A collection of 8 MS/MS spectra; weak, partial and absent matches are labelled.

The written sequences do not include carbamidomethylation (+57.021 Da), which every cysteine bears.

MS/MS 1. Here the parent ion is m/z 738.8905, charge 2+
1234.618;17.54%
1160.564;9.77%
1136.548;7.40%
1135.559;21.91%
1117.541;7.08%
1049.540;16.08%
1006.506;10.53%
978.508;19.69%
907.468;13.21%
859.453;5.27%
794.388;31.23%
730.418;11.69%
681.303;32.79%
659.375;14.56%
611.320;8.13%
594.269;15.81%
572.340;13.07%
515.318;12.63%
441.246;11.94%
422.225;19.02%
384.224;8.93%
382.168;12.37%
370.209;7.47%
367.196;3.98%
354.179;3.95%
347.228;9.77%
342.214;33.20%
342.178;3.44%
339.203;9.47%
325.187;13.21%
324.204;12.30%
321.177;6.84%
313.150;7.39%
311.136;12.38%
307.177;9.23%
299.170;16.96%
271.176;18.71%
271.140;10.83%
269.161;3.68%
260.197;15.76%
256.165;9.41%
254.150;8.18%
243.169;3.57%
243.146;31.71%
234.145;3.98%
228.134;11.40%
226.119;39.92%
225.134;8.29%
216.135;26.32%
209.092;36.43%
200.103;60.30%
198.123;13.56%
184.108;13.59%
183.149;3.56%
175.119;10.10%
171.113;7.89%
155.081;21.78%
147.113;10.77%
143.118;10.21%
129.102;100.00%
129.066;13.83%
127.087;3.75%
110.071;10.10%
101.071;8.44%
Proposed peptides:
* NKVEFEASGPASKL 99%
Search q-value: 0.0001
From protein: Fumarylacetoacetate hydrolase (NCU07506, V5INW5)
Residues: 278-291
Marked peaks:
m/z 226.119: b2-NH3
m/z 342.214: b3
m/z 243.146: b2
m/z 1135.559: y11
m/z 1234.618: y12
m/z 260.197: y2
m/z 659.375: y7
m/z 325.187: b3-NH3
m/z 572.340: y6
m/z 515.318: y5
m/z 324.204: b3-H2O
m/z 730.418: y8
m/z 1006.506: y10
m/z 347.228: y3
m/z 384.224: int(PASK)
m/z 225.134: b2-H2O
m/z 313.150: int(ASGP)
m/z 1117.541: y11-H2O
m/z 859.453: y9
m/z 243.169: y2-NH3

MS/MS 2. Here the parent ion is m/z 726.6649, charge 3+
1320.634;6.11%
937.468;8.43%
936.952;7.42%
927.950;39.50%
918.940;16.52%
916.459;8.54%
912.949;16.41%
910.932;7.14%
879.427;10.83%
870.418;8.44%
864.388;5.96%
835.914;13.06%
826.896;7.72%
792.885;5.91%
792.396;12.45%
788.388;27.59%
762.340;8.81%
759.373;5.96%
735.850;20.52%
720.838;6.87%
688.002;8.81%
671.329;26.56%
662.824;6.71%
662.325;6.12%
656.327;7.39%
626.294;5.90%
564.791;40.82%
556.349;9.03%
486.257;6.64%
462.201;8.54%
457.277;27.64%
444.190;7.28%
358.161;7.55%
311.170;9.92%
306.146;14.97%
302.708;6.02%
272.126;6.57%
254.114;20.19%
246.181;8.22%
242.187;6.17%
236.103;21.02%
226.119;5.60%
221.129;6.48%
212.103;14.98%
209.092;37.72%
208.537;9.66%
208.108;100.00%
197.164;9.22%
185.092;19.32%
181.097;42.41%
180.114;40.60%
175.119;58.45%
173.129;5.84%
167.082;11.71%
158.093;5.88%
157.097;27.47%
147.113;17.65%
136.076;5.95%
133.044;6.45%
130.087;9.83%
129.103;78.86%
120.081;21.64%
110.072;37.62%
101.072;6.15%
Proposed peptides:
* QPPSSIEGSS(+79.97)PSRPTMFHR 65%
* QPPSSIEGS(+79.97)SPSRPTMFHR 30%
From protein: Polyamine acetyltransferase (NCU05291, Q7S907)
Residues: 7-25
Marked peaks, taking the likeliest candidate:
m/z 208.108: b2-H2O
m/z 175.119: y1
m/z 564.791: y9^2
m/z 927.950: y17-H3PO4^2
m/z 209.092: b2-NH3
m/z 110.072: imm H
m/z 788.388: y6
m/z 157.097: int(PS-CO)
m/z 671.329: y12-H3PO4^2
m/z 120.081: imm F
m/z 735.850: y13-H3PO4^2
m/z 254.114: int(PSS-H2O)
m/z 185.092: int(PS)
m/z 306.146: b3-NH3
m/z 835.914: y15-H3PO4^2
m/z 792.396: y14-H3PO4^2
m/z 167.082: int(PS-H2O)
m/z 879.427: y16-H3PO4^2
m/z 272.126: int(PSS)
m/z 101.072: a1
m/z 158.093: y1-NH3
m/z 226.119: b2

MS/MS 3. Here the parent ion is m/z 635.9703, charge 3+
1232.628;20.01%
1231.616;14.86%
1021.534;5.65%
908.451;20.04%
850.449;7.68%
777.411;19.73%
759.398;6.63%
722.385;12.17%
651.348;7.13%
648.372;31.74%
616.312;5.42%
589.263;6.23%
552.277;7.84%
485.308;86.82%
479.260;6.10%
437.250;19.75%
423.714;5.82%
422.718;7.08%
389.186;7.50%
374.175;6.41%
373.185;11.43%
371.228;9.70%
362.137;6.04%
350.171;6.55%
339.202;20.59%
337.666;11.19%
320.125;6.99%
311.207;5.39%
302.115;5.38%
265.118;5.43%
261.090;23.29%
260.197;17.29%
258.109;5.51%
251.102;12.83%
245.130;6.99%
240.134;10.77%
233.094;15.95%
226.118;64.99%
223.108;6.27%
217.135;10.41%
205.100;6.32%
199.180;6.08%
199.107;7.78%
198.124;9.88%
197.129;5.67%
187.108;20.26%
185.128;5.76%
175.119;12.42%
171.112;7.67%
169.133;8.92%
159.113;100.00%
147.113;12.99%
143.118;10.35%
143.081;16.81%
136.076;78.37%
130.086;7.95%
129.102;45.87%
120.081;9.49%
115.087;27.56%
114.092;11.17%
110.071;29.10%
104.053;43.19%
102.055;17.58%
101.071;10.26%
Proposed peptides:
* SVYSSTMELMEYPQIK 99%
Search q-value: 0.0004
From protein: Probable ATP-citrate synthase subunit 1 (B14D6.310, Q8X097)
Residues: 133-148
Marked peaks:
m/z 159.113: a2
m/z 485.308: y4
m/z 136.076: imm Y
m/z 226.118: int(PQ)
m/z 129.102: y1-H2O
m/z 104.053: imm M
m/z 648.372: y5
m/z 261.090: int(ME)
m/z 339.202: int(PQI)
m/z 187.108: b2
m/z 908.451: y7
m/z 777.411: y6
m/z 102.055: imm E
m/z 260.197: y2
m/z 233.094: int(TM)
m/z 147.113: y1
m/z 251.102: int(YS)
m/z 217.135: int(LM-CO)
m/z 101.071: imm Q
m/z 198.124: int(PQ-CO)
m/z 371.228: y3-NH3
m/z 130.086: y1-NH3
m/z 245.130: int(LM)
m/z 320.125: int(STM)
m/z 759.398: y6-H2O
m/z 350.171: b3
m/z 374.175: int(MEL)
m/z 205.100: int(TM-CO)
m/z 223.108: int(YS-CO)
m/z 362.137: int(TME)
m/z 1021.534: y8
m/z 302.115: int(STM-H2O)

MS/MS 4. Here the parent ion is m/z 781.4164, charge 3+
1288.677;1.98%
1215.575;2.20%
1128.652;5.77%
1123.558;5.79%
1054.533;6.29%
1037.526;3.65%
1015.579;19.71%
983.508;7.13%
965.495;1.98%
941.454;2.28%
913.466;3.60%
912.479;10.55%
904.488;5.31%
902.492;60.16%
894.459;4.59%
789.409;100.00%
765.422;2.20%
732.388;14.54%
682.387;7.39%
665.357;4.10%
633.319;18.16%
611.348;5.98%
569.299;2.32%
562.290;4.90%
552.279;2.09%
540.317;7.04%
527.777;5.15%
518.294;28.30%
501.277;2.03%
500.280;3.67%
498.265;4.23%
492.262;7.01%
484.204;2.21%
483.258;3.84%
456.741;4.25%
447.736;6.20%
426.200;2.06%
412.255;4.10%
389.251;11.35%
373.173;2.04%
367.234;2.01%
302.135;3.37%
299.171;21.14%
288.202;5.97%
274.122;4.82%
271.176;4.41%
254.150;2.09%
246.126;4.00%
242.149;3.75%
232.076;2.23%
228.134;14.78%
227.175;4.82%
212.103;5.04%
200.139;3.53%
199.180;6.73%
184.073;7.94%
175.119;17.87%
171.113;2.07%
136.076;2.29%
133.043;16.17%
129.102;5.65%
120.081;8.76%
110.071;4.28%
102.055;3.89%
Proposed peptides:
* INALQAATEAACLILGVDETIR 99%
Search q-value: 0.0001
From protein: T-complex protein 1 subunit eta (NCU09700, Q7S2S6)
Residues: 503-524
Marked peaks:
m/z 789.409: y7
m/z 902.492: y8
m/z 518.294: y4
m/z 299.171: b3
m/z 1015.579: y9
m/z 633.319: y5
m/z 175.119: y1
m/z 133.043: imm C(cam)
m/z 228.134: b2
m/z 732.388: y6
m/z 389.251: y3
m/z 912.479: b9
m/z 682.387: b7
m/z 983.508: b10
m/z 540.317: b5
m/z 199.180: int(LI-CO)
m/z 611.348: b6
m/z 288.202: y2
m/z 1128.652: y10
m/z 227.175: int(LI)
m/z 274.122: int(CL)
m/z 894.459: b9-H2O
m/z 271.176: a3
m/z 412.255: b4
m/z 665.357: b7-NH3
m/z 246.126: int(CL-CO)
m/z 102.055: imm E
m/z 242.149: int(LQ)
m/z 500.280: y4-H2O
m/z 1037.526: b11-NH3
m/z 200.139: a2
m/z 302.135: int(ATE)
m/z 232.076: int(AC)
m/z 765.422: b8-H2O
m/z 171.113: int(LG)
m/z 373.173: int(AATE)
m/z 1288.677: y11
m/z 965.495: b10-H2O

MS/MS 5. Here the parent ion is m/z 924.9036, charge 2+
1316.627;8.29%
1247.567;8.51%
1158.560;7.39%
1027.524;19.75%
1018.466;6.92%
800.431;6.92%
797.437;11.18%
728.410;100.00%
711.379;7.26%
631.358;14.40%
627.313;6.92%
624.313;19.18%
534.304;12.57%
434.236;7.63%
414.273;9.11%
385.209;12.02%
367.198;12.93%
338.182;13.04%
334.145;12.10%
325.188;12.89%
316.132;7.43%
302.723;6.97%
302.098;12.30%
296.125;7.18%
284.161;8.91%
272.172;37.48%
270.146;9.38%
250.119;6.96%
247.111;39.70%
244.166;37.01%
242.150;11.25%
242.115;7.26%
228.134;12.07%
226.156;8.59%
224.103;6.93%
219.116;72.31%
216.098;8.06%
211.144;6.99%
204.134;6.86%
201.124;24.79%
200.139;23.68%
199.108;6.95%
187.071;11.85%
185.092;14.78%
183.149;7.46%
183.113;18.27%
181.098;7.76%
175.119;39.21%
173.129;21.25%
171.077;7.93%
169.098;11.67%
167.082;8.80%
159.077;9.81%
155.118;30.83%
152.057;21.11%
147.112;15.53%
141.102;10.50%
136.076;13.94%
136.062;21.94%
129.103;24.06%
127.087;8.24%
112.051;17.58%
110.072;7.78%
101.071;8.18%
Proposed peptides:
* M(+15.99)VSTGTMTES(+79.97)PPPVYR 95%
* M(+15.99)VSTGTMT(+79.97)ESPPPVYR 5%
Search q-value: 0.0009
From protein: non-specific serine/threonine protein kinase (stk-38, Q7SBC1)
Residues: 564-579
Marked peaks, taking the likeliest candidate:
m/z 728.410: y6
m/z 219.116: a2
m/z 247.111: b2
m/z 175.119: y1
m/z 1027.524: y9-H3PO4
m/z 183.113: b2-CH4SO
m/z 631.358: y5
m/z 136.076: imm Y
m/z 338.182: y2
m/z 534.304: y4
m/z 334.145: b3
m/z 797.437: y7-H3PO4
m/z 270.146: b3-CH4SO
m/z 1316.627: y12-H3PO4
m/z 316.132: b3-H2O
m/z 1158.560: y10-H3PO4
m/z 711.379: y6-NH3

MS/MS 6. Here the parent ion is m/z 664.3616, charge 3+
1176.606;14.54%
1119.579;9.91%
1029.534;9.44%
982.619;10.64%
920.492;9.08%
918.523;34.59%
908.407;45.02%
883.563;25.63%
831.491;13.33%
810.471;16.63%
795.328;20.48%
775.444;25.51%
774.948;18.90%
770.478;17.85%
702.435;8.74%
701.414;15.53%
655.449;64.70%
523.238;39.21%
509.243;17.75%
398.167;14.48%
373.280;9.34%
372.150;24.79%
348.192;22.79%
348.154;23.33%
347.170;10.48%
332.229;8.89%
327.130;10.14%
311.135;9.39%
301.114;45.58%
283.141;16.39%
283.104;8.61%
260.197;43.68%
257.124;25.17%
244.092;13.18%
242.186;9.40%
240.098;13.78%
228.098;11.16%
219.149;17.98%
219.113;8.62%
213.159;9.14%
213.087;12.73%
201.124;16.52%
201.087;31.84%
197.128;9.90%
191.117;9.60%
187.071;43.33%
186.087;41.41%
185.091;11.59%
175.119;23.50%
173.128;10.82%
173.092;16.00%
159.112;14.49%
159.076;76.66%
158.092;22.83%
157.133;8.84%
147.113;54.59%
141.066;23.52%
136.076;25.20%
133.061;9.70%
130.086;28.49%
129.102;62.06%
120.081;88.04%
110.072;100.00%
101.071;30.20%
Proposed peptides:
* DANAAFYGRPVTVQQILK 90%
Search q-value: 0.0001
From protein: DUF500 and UBA/TS-N domain-containing protein (NCU05881, Q7S527)
Residues: 410-427
Marked peaks:
m/z 120.081: imm F
m/z 159.076: a2
m/z 129.102: y1-H2O
m/z 147.113: y1
m/z 301.114: b3
m/z 260.197: y2
m/z 187.071: b2
m/z 101.071: imm Q
m/z 130.086: y1-NH3
m/z 775.444: y13^2+i
m/z 136.076: imm Y
m/z 257.124: int(ANA)
m/z 372.150: b4
m/z 774.948: y13^2
m/z 810.471: y14^2
m/z 701.414: y12^2
m/z 242.186: y2-H2O
m/z 373.280: y3
m/z 283.104: b3-H2O

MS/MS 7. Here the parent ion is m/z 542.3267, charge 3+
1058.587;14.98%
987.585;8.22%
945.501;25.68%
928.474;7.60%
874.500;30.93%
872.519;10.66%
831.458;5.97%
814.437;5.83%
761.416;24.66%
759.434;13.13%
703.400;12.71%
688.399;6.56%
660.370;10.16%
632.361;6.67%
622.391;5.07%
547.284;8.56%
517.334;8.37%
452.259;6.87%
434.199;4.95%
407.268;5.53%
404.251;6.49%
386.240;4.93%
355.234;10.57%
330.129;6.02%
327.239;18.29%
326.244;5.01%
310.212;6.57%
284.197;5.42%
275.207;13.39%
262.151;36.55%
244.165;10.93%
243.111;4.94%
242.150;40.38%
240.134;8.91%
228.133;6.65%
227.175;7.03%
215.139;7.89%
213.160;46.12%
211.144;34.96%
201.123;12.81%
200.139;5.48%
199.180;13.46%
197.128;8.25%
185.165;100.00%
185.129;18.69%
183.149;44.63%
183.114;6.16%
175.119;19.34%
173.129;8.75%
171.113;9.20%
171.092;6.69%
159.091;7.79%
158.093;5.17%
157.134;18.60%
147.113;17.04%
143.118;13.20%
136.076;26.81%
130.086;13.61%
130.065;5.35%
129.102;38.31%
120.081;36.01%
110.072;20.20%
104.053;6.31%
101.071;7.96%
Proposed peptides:
* LVLAGLLNQADIEKK 99%
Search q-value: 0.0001
From protein: HAD superfamily hydrolase (NCU08666, Q7S8W9)
Residues: 252-266
Marked peaks:
m/z 185.165: a2
m/z 213.160: b2
m/z 242.150: int(LAG)
m/z 129.102: y1-H2O
m/z 945.501: y8
m/z 147.113: y1
m/z 1058.587: y9
m/z 130.086: y1-NH3
m/z 275.207: y2
m/z 703.400: y6
m/z 355.234: int(LAGL)
m/z 517.334: y4
m/z 101.071: imm Q
m/z 928.474: y8-NH3
m/z 632.361: y5
m/z 404.251: y3
m/z 831.458: y7
m/z 814.437: y7-NH3
m/z 284.197: int(VLA)
m/z 326.244: b3
m/z 386.240: y3-H2O

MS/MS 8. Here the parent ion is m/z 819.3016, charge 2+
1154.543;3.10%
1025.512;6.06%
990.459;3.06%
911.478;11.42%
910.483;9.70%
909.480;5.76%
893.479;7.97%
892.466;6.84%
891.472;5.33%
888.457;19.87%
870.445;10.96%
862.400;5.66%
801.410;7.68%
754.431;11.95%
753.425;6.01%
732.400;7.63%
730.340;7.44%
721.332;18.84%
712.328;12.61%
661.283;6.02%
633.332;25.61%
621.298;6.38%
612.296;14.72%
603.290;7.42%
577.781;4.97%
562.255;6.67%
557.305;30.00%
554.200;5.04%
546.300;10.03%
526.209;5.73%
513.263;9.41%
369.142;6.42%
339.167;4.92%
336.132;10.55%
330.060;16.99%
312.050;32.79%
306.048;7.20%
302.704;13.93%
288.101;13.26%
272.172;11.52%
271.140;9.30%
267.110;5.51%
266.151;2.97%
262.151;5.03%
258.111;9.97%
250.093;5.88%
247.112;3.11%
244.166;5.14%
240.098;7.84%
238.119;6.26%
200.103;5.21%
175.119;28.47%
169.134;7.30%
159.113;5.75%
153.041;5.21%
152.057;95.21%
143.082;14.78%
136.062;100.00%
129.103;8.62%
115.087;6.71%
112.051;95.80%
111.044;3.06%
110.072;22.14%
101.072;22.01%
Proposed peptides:
* S(+79.97)MSEHSS(+79.97)VSGGGLSR 45%
* S(+79.97)MSEHS(+79.97)SVSGGGLSR 30%
* SMS(+79.97)EHSS(+79.97)VSGGGLSR 10%
* SMS(+79.97)EHS(+79.97)SVSGGGLSR 10%
From protein: Protein YOP1 (NCU05521, V5ILG0)
Residues: 309-323
Marked peaks, taking the likeliest candidate:
m/z 175.119: y1
m/z 633.332: y7
m/z 110.072: imm H
m/z 888.457: y10-H3PO4
m/z 288.101: b3-H3PO4
m/z 546.300: y6
m/z 513.263: y11-H3PO4^2
m/z 732.400: y8
m/z 621.298: y13-H3PO4^2
m/z 1025.512: y11-H3PO4
m/z 661.283: y13-H2O^2
m/z 554.200: b5-H3PO4
m/z 262.151: y2
m/z 577.781: y12-H3PO4^2

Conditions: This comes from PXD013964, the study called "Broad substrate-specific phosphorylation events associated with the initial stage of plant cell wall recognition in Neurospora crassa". This sample is of Neurospora crassa origin. Proteolytic enzyme: trypsin. Spectra from Q Exactive.